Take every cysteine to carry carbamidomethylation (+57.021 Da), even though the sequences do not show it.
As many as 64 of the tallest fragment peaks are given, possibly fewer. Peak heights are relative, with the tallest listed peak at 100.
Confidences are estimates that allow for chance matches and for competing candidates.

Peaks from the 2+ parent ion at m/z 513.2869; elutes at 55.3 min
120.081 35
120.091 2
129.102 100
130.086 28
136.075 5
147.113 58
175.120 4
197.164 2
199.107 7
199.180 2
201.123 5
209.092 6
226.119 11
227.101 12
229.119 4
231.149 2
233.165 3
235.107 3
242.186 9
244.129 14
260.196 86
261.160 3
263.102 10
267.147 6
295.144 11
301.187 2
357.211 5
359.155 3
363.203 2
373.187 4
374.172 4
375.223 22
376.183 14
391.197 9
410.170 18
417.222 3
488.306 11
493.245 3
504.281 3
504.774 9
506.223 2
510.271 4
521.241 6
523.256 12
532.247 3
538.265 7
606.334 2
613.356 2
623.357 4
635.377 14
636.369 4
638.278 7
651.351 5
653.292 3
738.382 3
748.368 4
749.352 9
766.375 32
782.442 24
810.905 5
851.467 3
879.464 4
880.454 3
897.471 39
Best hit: KDFFIDLK
Match probability: 99%
Runners-up: none in contention
PTMs: none
Molecular formula: C50H76N10O13
Calculated mass: 1024.5593 Da
Mass error: -0.1 ppm
Share of listed intensity explained: 90%
Bonds covered: 7 of 7
Protein's organism: Dicentrarchus labrax
Order not fixed by the main ion series: none
Marked peaks:
120.081 35 imm F
120.091 2 ?
129.102 100 y1-H2O
130.086 28 y1-NH3
136.075 5 ?
147.113 58 y1
175.120 4 ?
197.164 2 ?
199.107 7 ?
199.180 2 ?
201.123 5 internal ID-CO
209.092 6 ?
226.119 11 b2-H2O
227.101 12 b2-NH3
229.119 4 internal ID
231.149 2 ?
233.165 3 internal FI-CO
235.107 3 internal DF-CO
242.186 9 y2-H2O
244.129 14 b2
260.196 86 y2
261.160 3 internal FI
263.102 10 internal DF
267.147 6 internal FF-CO
295.144 11 internal FF
301.187 2 ?
357.211 5 y3-H2O
359.155 3 ?
363.203 2 a3
373.187 4 b3-H2O
374.172 4 b3-NH3
375.223 22 y3
376.183 14 internal FID
391.197 9 b3
410.170 18 internal DFF
417.222 3 ?
488.306 11 y4
493.245 3 ?
504.281 3 prec-H2O^2
504.774 9 prec-NH3^2
506.223 2 ?
510.271 4 a4
521.241 6 b4-NH3
523.256 12 internal DFFI
532.247 3 ?
538.265 7 b4
606.334 2 ?
613.356 2 ?
623.357 4 a5
635.377 14 y5
636.369 4 ?
638.278 7 ?
651.351 5 b5
653.292 3 ?
738.382 3 a6
748.368 4 b6-H2O
749.352 9 b6-NH3
766.375 32 b6
782.442 24 y6
810.905 5 ?
851.467 3 a7
879.464 4 b7
880.454 3 ?
897.471 39 y7

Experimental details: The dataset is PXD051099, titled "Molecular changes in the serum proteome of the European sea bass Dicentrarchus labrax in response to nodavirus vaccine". The sample derives from Dicentrarchus labrax. Conditions of this sample: material: blood serum. Cleavage enzyme: trypsin. Measured on Orbitrap Exploris 480.